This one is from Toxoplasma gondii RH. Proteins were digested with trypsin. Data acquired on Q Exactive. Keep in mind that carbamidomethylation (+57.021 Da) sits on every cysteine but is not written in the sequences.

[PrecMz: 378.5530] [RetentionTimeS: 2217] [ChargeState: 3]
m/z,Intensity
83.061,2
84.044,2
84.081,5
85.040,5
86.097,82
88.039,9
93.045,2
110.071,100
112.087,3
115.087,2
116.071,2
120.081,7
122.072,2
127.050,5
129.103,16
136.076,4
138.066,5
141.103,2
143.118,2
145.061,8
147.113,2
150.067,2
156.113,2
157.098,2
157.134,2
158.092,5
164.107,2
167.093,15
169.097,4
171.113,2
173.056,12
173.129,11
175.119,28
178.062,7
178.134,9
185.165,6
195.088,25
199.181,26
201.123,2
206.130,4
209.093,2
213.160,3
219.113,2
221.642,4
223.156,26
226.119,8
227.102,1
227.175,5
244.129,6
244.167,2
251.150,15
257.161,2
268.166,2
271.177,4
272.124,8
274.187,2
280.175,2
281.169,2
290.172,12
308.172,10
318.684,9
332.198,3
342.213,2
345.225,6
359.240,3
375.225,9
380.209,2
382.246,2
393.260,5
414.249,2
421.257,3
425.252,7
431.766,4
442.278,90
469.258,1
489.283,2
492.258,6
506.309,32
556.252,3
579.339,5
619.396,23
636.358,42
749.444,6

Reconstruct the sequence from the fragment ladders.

Neutral mass 1132.637 Da (precursor m/z 378.5530, 3+).

The y ladder begins at 19.018 (water plus a proton) and is read from the C-terminus:
y1 175.119: +156.101 = R
y2 274.187: +99.068 = V
y3 345.225: +71.038 = A
y4 442.278: +97.053 = P
y5 579.339: +137.061 = H
y6 636.358: +57.019 = G
y7 749.444: +113.086 = L/I
Last y ion to whole peptide (MH+): 384.20 = a gap, left open

b series, N-terminal end first, starting from the mass of a proton (1.007):
b2 173.056: +172.049 = perhaps D + G (order unknown)
b3 272.124: +99.068 = V

The complement of y 749.444 lies 113.08 from b 272.124: L/I

From these steps alone: <gap 172.049>VLLGHPAVR. Any L could be I.

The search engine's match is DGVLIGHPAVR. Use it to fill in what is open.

DG accounts for the 172.049 gap (calc. 172.048).
Its calculated mass is 1132.635 Da, and the precursor gives 1132.637.

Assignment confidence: 0.99
Explained peaks: 86.097: immonium L/I, 88.039: a1, 110.071: immonium H, 112.087: immonium R-17, 129.103: internal GV-28, 141.103: internal PA-28, 143.118: internal IG-28, 145.061: a2, 157.098: internal GV, 158.092: y1-17, 167.093: internal GH-28, 169.097: internal PA, 171.113: internal IG, 173.056: b2, 175.119: y1, 185.165: internal VL-28, 195.088: internal GH, 199.181: internal LI-28, 213.160: internal VL, 221.642: y4(2+), 227.175: internal LI, 244.129: a3, 257.161: y2-17, 268.166: internal PAV, 272.124: b3, 274.187: y2, 290.172: y5(2+), 308.172: internal IGH, 318.684: y6(2+), 345.225: y3, 375.225: y7(2+), 421.257: internal LIGH, 425.252: y4-17, 431.766: y8(2+), 442.278: y4, 579.339: y5, 636.358: y6, 749.444: y7